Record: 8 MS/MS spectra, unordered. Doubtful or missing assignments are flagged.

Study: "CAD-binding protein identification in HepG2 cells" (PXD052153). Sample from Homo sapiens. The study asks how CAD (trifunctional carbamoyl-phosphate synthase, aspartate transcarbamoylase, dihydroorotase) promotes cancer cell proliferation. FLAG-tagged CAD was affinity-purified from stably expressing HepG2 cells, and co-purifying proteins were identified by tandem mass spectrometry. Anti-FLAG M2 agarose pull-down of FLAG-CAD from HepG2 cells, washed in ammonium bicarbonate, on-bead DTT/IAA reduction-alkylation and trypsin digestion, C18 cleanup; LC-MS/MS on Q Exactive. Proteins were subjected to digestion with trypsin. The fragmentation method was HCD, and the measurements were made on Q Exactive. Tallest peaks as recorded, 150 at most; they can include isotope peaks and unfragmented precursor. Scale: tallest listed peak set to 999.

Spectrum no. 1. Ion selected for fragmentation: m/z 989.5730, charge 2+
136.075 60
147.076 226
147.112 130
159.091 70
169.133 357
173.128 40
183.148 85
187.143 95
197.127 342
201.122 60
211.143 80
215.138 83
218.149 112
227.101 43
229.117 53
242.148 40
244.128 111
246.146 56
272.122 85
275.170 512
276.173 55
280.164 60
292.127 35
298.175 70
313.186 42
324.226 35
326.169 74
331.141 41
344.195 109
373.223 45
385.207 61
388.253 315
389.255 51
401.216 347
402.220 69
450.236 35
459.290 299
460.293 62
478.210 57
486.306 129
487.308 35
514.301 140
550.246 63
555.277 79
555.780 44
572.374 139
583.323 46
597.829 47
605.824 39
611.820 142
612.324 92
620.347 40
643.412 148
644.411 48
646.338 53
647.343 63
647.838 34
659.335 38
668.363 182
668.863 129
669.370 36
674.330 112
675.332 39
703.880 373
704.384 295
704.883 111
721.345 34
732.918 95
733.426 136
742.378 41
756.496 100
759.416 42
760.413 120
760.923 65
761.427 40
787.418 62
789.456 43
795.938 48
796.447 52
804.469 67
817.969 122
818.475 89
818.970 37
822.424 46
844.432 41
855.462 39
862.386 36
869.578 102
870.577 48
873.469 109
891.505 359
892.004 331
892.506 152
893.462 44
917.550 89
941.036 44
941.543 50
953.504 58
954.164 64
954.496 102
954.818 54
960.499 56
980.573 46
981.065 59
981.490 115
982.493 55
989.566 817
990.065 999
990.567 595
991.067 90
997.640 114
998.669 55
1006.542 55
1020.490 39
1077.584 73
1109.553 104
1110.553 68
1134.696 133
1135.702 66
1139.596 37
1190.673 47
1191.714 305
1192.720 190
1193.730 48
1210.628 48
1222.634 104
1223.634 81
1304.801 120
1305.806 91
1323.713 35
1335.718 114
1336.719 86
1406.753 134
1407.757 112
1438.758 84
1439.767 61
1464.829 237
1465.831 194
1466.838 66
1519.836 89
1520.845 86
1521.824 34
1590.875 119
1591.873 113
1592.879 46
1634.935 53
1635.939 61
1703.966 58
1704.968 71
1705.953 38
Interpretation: PVFGIC(cam)LGHQLLALAIGAK
Chance of being right: 0.99
Formula: C92H152N24O22S; Calculated monoisotopic mass: 1977.1234 Da; Backbone bonds with an ion: 18 of 18; Stretches of unproven order: none
Identified fragments: 147.112 [y1]; 169.133 [a2]; 197.127 [b2]; 201.122 [y2-NH3]; 218.149 [y2]; 242.148 [int. QL]; 275.170 [y3]; 276.173 [y3 M+1]; 313.186 [int. AIGA]; 331.141 [int. GIC(cam)]; 344.195 [b3]; 373.223 [a4]; 388.253 [y4]; 389.255 [y4 M+1]; 401.216 [b4]; 402.220 [b4 M+1]; 459.290 [y5]; 460.293 [y5 M+1]; 478.210 [int. FGIC(cam)]; 486.306 [a5]; 487.308 [a5 M+1]; 514.301 [b5]; 555.277 [b10^2]; 555.780 [b10^2 M+1]; 572.374 [y6]; 611.820 [b11^2]; 612.324 [b11^2 M+1]; 643.412 [y7]; 644.411 [y7 M+1]; 646.338 [a6]; 668.363 [b12^2]; 668.863 [b12^2 M+1]; 669.370 [b12^2 M+2]; 674.330 [b6]; 675.332 [b6 M+1]; 703.880 [b13^2]; 704.384 [b13^2 M+1]; 704.883 [b13^2 M+2]; 732.918 [y14^2]; 733.426 [y14^2 M+1]; 756.496 [y8]; 759.416 [a7]; 787.418 [b7]; 789.456 [y15^2]; 795.938 [b15^2]; 796.447 [b15^2 M+1]; 817.969 [y16^2]; 818.475 [y16^2 M+1]; 818.970 [y16^2 M+2]; 844.432 [b8]; 869.578 [y9]; 870.577 [y9 M+1]; 891.505 [y17^2]; 892.004 [y17^2 M+1]; 892.506 [y17^2 M+2]; 941.036 [y18^2]; 941.543 [y18^2 M+1]; 953.504 [a9]; 981.490 [b9]; 982.493 [b9 M+1]; 989.566 [p^2]; 990.065 [p^2 M+1]; 990.567 [p^2 M+2]; 991.067 [p^2 M+3]; 997.640 [y10]; 1109.553 [b10]; 1110.553 [b10 M+1]; 1134.696 [y11]; 1135.702 [y11 M+1]; 1191.714 [y12]; 1192.720 [y12 M+1]; 1193.730 [y12 M+2]; 1222.634 [b11]; 1223.634 [b11 M+1]; 1304.801 [y13]; 1305.806 [y13 M+1]; 1335.718 [b12]; 1336.719 [b12 M+1]; 1406.753 [b13]; 1407.757 [b13 M+1]; 1464.829 [y14]; 1465.831 [y14 M+1]; 1466.838 [y14 M+2]; 1519.836 [b14]; 1520.845 [b14 M+1]; 1590.875 [b15]; 1591.873 [b15 M+1]; 1592.879 [b15 M+2]; 1634.935 [y16]; 1635.939 [y16 M+1]; 1703.966 [b16]; 1704.968 [b16 M+1]

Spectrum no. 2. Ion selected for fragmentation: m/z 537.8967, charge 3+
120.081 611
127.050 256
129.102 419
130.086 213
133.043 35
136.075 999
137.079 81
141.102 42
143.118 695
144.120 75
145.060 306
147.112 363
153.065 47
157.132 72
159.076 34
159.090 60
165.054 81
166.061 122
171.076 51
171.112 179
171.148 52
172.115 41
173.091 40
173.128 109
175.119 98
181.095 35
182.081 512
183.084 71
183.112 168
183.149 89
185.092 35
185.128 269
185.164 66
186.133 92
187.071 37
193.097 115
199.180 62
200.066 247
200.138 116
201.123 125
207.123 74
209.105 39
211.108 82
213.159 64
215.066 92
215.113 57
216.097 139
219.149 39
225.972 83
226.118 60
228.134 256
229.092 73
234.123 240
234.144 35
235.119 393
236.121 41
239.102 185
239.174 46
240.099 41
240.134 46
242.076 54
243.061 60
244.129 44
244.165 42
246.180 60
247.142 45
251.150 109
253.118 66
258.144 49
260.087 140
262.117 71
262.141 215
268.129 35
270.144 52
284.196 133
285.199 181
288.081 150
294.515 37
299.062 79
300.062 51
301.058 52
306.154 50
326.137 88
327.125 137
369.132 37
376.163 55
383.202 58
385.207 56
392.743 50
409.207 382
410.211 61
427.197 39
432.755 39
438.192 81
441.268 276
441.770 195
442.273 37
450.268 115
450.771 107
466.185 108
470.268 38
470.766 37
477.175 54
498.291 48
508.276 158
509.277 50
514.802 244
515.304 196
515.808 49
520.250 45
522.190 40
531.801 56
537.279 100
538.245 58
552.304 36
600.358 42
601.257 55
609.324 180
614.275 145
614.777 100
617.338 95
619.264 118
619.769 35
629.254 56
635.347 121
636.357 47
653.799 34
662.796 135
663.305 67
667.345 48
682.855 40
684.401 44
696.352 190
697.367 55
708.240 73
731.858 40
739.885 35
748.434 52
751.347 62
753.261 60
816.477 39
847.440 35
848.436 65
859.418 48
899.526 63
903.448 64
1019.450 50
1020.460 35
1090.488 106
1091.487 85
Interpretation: (cam)-DDPHAC(cam)YSTVFDK
Chance of being right: 0.60
Other contenders: DD(cam)PHAC(cam)YSTVFDK [0.05]; D(cam)DPHAC(cam)YSTVFDK [0.05]; something else [0.30]
Localization is not certain.
Identified fragments under the best match: 120.081 [Imm-F]; 129.102 [y1-H2O]; 130.086 [y1-NH3]; 133.043 [Imm-C(cam)]; 136.075 [Imm-Y]; 137.079 [Imm-Y M+1]; 145.060 [a1]; 147.112 [y1]; 244.129 [y2-H2O]; 260.087 [a2]; 262.141 [y2]; 288.081 [b2]; 306.154 [int. PHA]; 369.132 [int. HAC(cam)]; 409.207 [y3]; 410.211 [y3 M+1]; 466.185 [int. PHAC(cam)]; 508.276 [y4]; 509.277 [y4 M+1]; 522.190 [b4]; 609.324 [y5]; 614.275 [y10^2]; 614.777 [y10^2 M+1]; 653.799 [y11-H2O^2]; 662.796 [y11^2]; 696.352 [y6]; 753.261 [b6]; 859.418 [y7]; 1019.450 [y8]; 1020.460 [y8 M+1]; 1090.488 [y9]; 1091.487 [y9 M+1]

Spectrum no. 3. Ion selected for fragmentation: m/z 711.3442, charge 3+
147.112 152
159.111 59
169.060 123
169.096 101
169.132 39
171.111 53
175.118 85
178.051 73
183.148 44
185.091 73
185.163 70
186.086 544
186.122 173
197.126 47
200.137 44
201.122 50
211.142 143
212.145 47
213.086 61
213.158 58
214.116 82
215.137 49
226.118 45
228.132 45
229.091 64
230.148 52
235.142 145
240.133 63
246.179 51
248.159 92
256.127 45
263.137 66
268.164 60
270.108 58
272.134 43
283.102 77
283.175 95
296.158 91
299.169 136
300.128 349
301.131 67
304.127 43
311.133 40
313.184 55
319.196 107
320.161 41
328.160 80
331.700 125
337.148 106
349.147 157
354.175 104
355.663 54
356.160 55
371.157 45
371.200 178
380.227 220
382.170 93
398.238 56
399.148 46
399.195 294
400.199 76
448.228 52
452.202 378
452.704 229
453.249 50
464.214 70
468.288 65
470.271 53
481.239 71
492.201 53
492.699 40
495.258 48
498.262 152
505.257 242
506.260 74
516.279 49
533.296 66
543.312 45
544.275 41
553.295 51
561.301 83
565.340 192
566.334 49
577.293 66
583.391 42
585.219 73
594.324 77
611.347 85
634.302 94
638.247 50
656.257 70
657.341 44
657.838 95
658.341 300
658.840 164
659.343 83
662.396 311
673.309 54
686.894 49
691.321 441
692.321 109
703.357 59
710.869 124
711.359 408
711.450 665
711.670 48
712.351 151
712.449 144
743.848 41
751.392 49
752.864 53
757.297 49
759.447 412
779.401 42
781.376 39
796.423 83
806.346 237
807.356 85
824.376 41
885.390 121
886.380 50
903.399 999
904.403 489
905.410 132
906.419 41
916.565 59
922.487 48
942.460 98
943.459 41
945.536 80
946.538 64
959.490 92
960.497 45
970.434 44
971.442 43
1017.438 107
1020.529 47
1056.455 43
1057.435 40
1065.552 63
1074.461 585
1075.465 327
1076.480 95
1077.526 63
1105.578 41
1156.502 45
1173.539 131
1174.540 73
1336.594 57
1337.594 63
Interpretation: ANNVVLGQYVGNPDGEGEATK
Chance of being right: 0.99
Formula: C90H142N26O34; Calculated monoisotopic mass: 2131.0182 Da; Backbone bonds with an ion: 17 of 20; Termini: one end was not made by the enzyme; Stretches of unproven order: A1-N2, G7-Q8, G17-E18
Identified fragments: 147.112 [y1]; 169.060 [b2-NH3]; 171.111 [int. LG]; 185.091 [int. PD-CO]; 185.163 [int. VL-CO]; 186.086 [b2]; 186.122 [int. NV-CO]; 213.086 [int. PD]; 213.158 [int. VL]; 214.116 [int. NV]; 229.091 [int. NN]; 230.148 [y2-H2O]; 235.142 [int. YV-CO]; 248.159 [y2]; 263.137 [int. YV]; 270.108 [int. PDG]; 272.134 [a3]; 283.102 [b3-NH3]; 299.169 [int. LGQ]; 300.128 [b3]; 301.131 [b3 M+1]; 313.184 [int. NVV]; 319.196 [y3]; 320.161 [int. YVG]; 328.160 [int. NNV]; 349.147 [int. GQY]; 371.200 [a4]; 382.170 [b4-NH3]; 398.238 [int. VLGQ]; 399.148 [int. PDGE]; 399.195 [b4]; 400.199 [b4 M+1]; 452.202 [y9^2]; 452.704 [y9^2 M+1]; 470.271 [a5]; 481.239 [b5-NH3]; 498.262 [b5]; 505.257 [y5]; 506.260 [y5 M+1]; 594.324 [b6-NH3]; 611.347 [b6]; 634.302 [y6]; 673.309 [y7-H2O]; 691.321 [y7]; 692.321 [y7 M+1]; 779.401 [b8-NH3]; 796.423 [b8]; 806.346 [y8]; 807.356 [y8 M+1]; 885.390 [y9-H2O]; 886.380 [y9-NH3]; 903.399 [y9]; 904.403 [y9 M+1]; 905.410 [y9 M+2]; 906.419 [y9 M+3]; 942.460 [b9-NH3]; 943.459 [b9-NH3 M+1]; 959.490 [b9]; 960.497 [b9 M+1]; 1017.438 [y10]; 1056.455 [y11-H2O]; 1057.435 [y11-NH3]; 1074.461 [y11]; 1075.465 [y11 M+1]; 1156.502 [y12-NH3]; 1173.539 [y12]; 1174.540 [y12 M+1]; 1336.594 [y13]; 1337.594 [y13 M+1]

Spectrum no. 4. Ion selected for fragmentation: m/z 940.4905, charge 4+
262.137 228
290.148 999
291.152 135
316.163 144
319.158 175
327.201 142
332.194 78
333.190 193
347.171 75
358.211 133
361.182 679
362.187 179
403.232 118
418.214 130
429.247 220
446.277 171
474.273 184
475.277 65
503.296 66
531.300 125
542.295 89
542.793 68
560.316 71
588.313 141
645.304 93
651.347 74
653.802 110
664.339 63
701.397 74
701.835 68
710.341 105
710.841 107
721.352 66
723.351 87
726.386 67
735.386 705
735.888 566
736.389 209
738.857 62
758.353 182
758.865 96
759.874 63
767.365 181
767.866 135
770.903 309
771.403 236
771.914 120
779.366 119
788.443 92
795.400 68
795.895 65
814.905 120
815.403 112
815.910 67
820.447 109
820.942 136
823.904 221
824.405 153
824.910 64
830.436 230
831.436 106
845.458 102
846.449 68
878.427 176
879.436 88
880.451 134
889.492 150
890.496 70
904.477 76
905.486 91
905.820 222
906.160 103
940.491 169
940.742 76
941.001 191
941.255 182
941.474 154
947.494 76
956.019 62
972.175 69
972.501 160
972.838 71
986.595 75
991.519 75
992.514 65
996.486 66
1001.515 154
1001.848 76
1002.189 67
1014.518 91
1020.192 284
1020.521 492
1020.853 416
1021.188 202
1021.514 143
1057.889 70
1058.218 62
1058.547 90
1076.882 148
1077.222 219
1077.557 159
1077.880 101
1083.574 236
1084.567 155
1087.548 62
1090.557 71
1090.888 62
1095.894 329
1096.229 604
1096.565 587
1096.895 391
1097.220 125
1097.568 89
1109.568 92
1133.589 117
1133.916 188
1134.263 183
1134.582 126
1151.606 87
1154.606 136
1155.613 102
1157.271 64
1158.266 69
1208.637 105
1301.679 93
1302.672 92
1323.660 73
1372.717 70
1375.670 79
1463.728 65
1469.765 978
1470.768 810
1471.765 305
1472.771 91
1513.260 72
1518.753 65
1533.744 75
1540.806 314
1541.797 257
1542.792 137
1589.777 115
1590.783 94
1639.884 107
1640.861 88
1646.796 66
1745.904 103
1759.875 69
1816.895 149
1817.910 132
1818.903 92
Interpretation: AAFALGGLGSGFASNREELSALVAPAFAH(cam)TSQVLVDK
Chance of being right: 0.65
Other contenders: something else [0.35]
Identified fragments: 262.137 [y2]; 290.148 [b3]; 291.152 [b3 M+1]; 316.163 [int. PAF]; 332.194 [int. FAL]; 333.190 [a4]; 361.182 [b4]; 362.187 [b4 M+1]; 403.232 [int. AFAL]; 446.277 [a5]; 474.273 [b5]; 475.277 [b5 M+1]; 503.296 [a6]; 531.300 [b6]; 542.295 [y9^2]; 542.793 [y9^2 M+1]; 560.316 [a7]; 588.313 [b7]; 651.347 [y11^2]; 701.397 [b8]; 726.386 [y13-H2O^2]; 735.386 [y13^2]; 735.888 [y13^2 M+1]; 736.389 [y13^2 M+2]; 770.903 [y14^2]; 771.403 [y14^2 M+1]; 788.443 [y7]; 795.400 [b17-NH3^2]; 795.895 [b17-NH3^2 M+1]; 820.447 [y15^2]; 820.942 [y15^2 M+1]; 845.458 [b10]; 880.451 [y24^3]; 889.492 [y8]; 890.496 [y8 M+1]; 940.491 [p^4]; 940.742 [p^4 M+1]; 941.001 [p^4 M+2]; 941.255 [p^4 M+3]; 947.494 [y18-NH3^2]; 956.019 [y18^2]; 972.175 [y27^3]; 1020.192 [b31^3]; 1020.521 [b31^3 M+1]; 1020.853 [b31^3 M+2]; 1021.188 [b31^3 M+3]; 1057.889 [y30^3]; 1058.218 [y30^3 M+1]; 1058.547 [y30^3 M+2]; 1076.882 [y31^3]; 1077.222 [y31^3 M+1]; 1077.557 [y31^3 M+2]; 1083.574 [y9]; 1095.894 [b33^3]; 1096.229 [b33^3 M+1]; 1096.565 [b33^3 M+2]; 1096.895 [b33^3 M+3]; 1133.589 [b34^3]; 1133.916 [b34^3 M+1]; 1154.606 [y10]; 1155.613 [y10 M+1]; 1157.271 [y34^3]; 1301.679 [y11]; 1302.672 [y11 M+1]; 1372.717 [y12]; 1469.765 [y13]; 1470.768 [y13 M+1]; 1471.765 [y13 M+2]; 1472.771 [y13 M+3]; 1540.806 [y14]; 1541.797 [y14 M+1]; 1542.792 [y14 M+2]; 1589.777 [b17-NH3]; 1590.783 [b17-NH3 M+1]; 1639.884 [y15]

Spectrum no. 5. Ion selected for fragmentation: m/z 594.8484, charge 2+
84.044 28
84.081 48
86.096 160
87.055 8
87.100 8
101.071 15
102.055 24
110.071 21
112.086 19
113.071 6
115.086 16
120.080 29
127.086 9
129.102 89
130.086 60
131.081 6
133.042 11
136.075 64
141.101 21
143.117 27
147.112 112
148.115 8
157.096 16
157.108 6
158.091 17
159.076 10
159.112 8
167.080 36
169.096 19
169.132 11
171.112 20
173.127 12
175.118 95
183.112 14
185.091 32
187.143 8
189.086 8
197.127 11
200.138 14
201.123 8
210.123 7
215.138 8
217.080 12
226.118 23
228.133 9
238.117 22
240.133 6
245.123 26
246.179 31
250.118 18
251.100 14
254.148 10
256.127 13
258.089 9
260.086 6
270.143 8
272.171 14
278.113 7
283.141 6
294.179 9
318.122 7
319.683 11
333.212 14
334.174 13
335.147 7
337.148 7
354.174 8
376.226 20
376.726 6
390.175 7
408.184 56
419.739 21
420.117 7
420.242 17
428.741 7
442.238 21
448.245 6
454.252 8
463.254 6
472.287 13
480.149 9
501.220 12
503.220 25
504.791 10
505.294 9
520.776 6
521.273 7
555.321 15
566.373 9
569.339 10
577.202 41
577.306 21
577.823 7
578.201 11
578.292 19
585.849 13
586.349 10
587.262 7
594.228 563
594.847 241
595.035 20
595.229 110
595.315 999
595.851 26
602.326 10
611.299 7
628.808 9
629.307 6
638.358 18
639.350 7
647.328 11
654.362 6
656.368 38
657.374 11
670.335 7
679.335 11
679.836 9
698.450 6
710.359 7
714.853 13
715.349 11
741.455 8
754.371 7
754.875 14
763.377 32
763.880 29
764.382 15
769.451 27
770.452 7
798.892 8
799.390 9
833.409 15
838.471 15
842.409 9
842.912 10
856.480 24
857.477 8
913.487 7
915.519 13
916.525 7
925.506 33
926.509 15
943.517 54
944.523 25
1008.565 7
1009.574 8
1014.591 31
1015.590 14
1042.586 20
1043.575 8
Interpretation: (cam)-RIDITLSSVK
Chance of being right: 0.45
Other contenders: RID(cam)ITLSSVK [0.30]; something else [0.25]
Localization is not certain.
Identified fragments under the best match: 84.081 [Imm-K-NH3]; 86.096 [Imm-L/I]; 87.100 [Imm-L/I M+1]; 112.086 [Imm-R-NH3]; 129.102 [y1-H2O]; 130.086 [y1-NH3]; 147.112 [y1]; 148.115 [y1 M+1]; 246.179 [y2]; 319.683 [b5-H2O^2]; 333.212 [y3]; 376.226 [b6-H2O^2]; 376.726 [b6-H2O^2 M+1]; 419.739 [b7-H2O^2]; 420.242 [b7-H2O^2 M+1]; 428.741 [b7^2]; 442.238 [b3]; 463.254 [b8-H2O^2]; 555.321 [b4]; 594.847 [p^2]; 638.358 [b5-H2O]; 656.368 [b5]; 657.374 [b5 M+1]; 741.455 [a6]; 769.451 [b6]; 770.452 [b6 M+1]; 838.471 [b7-H2O]; 856.480 [b7]; 857.477 [b7 M+1]; 915.519 [a8]; 916.525 [a8 M+1]; 925.506 [b8-H2O]; 926.509 [b8-H2O M+1]; 943.517 [b8]; 944.523 [b8 M+1]; 1014.591 [a9]; 1015.590 [a9 M+1]; 1042.586 [b9]

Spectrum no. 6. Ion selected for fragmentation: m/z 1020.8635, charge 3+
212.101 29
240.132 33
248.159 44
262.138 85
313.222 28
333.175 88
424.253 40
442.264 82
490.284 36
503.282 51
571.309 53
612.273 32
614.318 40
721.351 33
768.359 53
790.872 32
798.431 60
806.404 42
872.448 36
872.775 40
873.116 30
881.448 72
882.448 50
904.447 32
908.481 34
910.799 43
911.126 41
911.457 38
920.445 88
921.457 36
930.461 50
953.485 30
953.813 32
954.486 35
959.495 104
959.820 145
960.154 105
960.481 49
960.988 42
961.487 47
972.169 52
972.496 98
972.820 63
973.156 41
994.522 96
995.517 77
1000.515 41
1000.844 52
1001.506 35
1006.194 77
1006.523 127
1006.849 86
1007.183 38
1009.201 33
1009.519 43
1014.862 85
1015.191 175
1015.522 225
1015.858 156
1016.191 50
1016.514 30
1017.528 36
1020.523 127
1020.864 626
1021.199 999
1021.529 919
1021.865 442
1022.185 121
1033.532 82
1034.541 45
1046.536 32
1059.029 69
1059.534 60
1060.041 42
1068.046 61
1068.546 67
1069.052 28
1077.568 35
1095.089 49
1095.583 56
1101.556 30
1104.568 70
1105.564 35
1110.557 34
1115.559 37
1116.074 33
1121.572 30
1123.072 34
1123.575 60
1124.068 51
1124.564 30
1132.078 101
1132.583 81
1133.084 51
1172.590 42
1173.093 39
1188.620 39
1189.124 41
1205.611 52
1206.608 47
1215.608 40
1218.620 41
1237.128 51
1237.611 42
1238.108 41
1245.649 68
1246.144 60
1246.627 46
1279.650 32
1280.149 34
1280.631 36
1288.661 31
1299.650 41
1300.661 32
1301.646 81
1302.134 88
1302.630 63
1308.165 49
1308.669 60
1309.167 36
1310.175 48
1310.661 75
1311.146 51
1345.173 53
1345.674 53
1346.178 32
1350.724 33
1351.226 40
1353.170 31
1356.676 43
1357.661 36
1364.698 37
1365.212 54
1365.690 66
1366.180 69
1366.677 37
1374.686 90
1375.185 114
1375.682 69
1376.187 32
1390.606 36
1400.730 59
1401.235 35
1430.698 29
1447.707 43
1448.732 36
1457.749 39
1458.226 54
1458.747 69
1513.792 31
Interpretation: unassigned

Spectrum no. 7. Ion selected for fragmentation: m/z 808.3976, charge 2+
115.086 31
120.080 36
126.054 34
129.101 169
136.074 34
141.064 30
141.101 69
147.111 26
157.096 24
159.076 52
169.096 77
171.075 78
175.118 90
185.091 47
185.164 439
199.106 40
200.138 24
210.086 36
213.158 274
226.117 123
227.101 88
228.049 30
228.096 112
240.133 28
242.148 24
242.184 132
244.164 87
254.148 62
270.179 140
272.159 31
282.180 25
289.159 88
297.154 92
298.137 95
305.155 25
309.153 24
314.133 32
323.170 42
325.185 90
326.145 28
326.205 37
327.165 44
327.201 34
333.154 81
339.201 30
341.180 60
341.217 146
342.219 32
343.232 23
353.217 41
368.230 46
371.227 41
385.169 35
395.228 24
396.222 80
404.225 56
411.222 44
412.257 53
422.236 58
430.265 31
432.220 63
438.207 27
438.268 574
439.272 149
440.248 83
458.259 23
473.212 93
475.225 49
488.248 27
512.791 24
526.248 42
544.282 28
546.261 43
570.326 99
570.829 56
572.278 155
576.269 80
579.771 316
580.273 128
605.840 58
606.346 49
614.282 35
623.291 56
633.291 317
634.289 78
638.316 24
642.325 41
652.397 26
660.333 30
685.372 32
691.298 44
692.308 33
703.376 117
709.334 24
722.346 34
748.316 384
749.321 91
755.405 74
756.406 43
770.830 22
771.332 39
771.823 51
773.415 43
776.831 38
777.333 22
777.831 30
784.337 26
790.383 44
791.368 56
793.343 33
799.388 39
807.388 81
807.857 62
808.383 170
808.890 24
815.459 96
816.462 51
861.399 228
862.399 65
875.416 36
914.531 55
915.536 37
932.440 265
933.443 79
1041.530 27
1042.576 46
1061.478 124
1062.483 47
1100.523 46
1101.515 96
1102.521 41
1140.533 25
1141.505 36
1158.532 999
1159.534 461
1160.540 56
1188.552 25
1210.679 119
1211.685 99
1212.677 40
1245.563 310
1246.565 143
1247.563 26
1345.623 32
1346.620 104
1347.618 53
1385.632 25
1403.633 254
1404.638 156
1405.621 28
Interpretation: VLGTSPEAIDSAE(cam)NR
Chance of being right: 0.90
Formula: C66H110N20O27; Calculated monoisotopic mass: 1614.7849 Da; Backbone bonds with an ion: 13 of 14; Stretches of unproven order: V1-L2
Identified fragments: 141.064 [int. GT-H2O]; 157.096 [int. SP-CO]; 159.076 [int. GT]; 175.118 [y1]; 185.091 [int. SP]; 185.164 [a2]; 199.106 [int. PE-CO]; 213.158 [b2]; 227.101 [int. PE]; 242.184 [a3]; 254.148 [int. LGT-H2O]; 270.179 [b3]; 272.159 [int. LGT]; 289.159 [y2]; 298.137 [int. PEA]; 314.133 [int. SPE]; 343.232 [a4]; 353.217 [b4-H2O]; 371.227 [b4]; 385.169 [int. SPEA]; 411.222 [int. PEAI]; 430.265 [a5]; 440.248 [b5-H2O]; 458.259 [b5]; 475.225 [y3]; 526.248 [int. PEAID]; 546.261 [y4]; 579.771 [y10^2]; 580.273 [y10^2 M+1]; 614.282 [y11-H2O^2]; 623.291 [y11^2]; 633.291 [y5]; 634.289 [y5 M+1]; 748.316 [y6]; 749.321 [y6 M+1]; 799.388 [p-H2O^2]; 861.399 [y7]; 862.399 [y7 M+1]; 932.440 [y8]; 933.443 [y8 M+1]; 1061.478 [y9]; 1062.483 [y9 M+1]; 1140.533 [y10-H2O]; 1141.505 [y10-NH3]; 1158.532 [y10]; 1159.534 [y10 M+1]; 1160.540 [y10 M+2]; 1245.563 [y11]; 1246.565 [y11 M+1]; 1247.563 [y11 M+2]; 1346.620 [y12]; 1347.618 [y12 M+1]; 1385.632 [y13-H2O]; 1403.633 [y13]; 1404.638 [y13 M+1]

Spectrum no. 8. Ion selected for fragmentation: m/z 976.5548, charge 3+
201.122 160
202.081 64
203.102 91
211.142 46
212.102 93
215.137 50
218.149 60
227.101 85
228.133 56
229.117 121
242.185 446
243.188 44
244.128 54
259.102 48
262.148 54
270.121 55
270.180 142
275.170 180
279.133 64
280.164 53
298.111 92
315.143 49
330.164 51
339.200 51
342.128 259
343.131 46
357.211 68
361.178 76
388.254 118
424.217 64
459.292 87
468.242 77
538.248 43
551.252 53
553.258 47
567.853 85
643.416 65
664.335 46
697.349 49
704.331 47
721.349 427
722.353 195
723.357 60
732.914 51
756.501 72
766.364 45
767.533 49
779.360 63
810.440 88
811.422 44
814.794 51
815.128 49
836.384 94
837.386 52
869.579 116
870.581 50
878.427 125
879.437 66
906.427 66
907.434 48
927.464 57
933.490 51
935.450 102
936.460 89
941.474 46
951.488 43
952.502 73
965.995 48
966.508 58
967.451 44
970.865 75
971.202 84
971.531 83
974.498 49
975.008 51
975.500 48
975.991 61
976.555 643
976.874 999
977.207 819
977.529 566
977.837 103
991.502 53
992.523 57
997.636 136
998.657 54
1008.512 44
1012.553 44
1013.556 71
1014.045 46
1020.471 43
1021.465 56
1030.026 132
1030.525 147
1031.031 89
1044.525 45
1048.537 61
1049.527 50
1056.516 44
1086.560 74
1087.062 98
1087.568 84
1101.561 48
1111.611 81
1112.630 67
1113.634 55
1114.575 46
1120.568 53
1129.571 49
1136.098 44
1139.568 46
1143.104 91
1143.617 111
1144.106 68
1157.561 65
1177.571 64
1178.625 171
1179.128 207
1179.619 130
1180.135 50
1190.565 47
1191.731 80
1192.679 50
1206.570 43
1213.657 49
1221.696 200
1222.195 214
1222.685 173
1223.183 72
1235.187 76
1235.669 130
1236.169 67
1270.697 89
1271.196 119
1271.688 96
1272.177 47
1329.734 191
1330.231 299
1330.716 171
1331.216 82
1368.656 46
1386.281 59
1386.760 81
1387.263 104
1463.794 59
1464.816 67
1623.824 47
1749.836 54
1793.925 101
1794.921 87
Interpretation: (cam)-VLSEPNPRPVFGIC(cam)LGHQLLALAIGAK
Chance of being right: 0.60
Other contenders: something else [0.40]
Identified fragments: 201.122 [y2-NH3]; 212.102 [int. PN]; 218.149 [y2]; 227.101 [int. EP]; 242.185 [a2]; 243.188 [a2 M+1]; 270.180 [b2]; 275.170 [y3]; 330.164 [int. LSE]; 339.200 [b3-H2O]; 357.211 [b3]; 388.254 [y4]; 459.292 [y5]; 468.242 [b4-H2O]; 567.853 [y11^2]; 643.416 [y7]; 697.349 [b6]; 732.914 [y14^2]; 756.501 [y8]; 869.579 [y9]; 870.581 [y9 M+1]; 933.490 [b8-NH3]; 965.995 [b17^2]; 970.865 [p-NH3^3]; 971.202 [p-NH3^3 M+1]; 971.531 [p-NH3^3 M+2]; 997.636 [y10]; 1030.026 [b18^2]; 1030.525 [b18^2 M+1]; 1031.031 [b18^2 M+2]; 1086.560 [b19^2]; 1087.062 [b19^2 M+1]; 1087.568 [b19^2 M+2]; 1143.104 [b20^2]; 1178.625 [b21^2]; 1179.128 [b21^2 M+1]; 1191.731 [y12]; 1221.696 [y23^2]; 1222.195 [y23^2 M+1]; 1235.187 [b22^2]; 1270.697 [b23^2]; 1271.196 [b23^2 M+1]; 1271.688 [b23^2 M+2]; 1329.734 [y25^2]; 1330.231 [y25^2 M+1]; 1386.281 [y26^2]; 1463.794 [b13]; 1464.816 [y14]; 1623.824 [b14]; 1793.925 [b16]; 1794.921 [b16 M+1]